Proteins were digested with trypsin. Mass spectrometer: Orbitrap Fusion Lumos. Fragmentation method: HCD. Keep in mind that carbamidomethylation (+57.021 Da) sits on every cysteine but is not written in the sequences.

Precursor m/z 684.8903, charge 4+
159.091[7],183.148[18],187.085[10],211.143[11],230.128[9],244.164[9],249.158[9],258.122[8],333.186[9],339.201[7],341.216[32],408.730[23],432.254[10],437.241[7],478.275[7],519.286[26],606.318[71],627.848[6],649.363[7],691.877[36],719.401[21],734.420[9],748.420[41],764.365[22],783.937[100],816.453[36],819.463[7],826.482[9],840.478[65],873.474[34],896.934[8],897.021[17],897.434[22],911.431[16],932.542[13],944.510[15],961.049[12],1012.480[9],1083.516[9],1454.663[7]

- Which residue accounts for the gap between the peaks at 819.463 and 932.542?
  The separation is 113.079, consistent with leucine or isoleucine (L/I) at residue mass 113.084.

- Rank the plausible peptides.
  LGVEHLVALGHQQIALLAGPLSSVSAR - 0.99

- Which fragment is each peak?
  183.148 int PL-CO
211.143 int PL
333.186 y3
339.201 int LAGP
341.216 int VALG
408.730 y8^2+
432.254 y4
437.241 y9^2+
519.286 y5
606.318 y6
627.848 b12^2+
649.363 b6
691.877 b13^2+
719.401 y7
734.420 y22^3+
748.420 b14^2+
783.937 b15^2+
816.453 y8
819.463 b8
840.478 b16^2+
873.474 y9
897.021 b17^2+
932.542 b9
944.510 y10
961.049 b19^2+

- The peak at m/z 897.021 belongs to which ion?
  The peak at m/z 897.021 belongs to b17^2+, i.e. the first 17 residues (LGVEHLVALGHQQIALL), charge 2+.

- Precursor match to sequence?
  The calculated m/z equals 684.8934; accordingly, the error equals -4.6 ppm.

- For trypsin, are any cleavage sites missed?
  No missed cleavages.

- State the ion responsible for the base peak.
  The m/z 783.937 peak is b15^2+, meaning the first 15 residues (LGVEHLVALGHQQIA), charge 2+.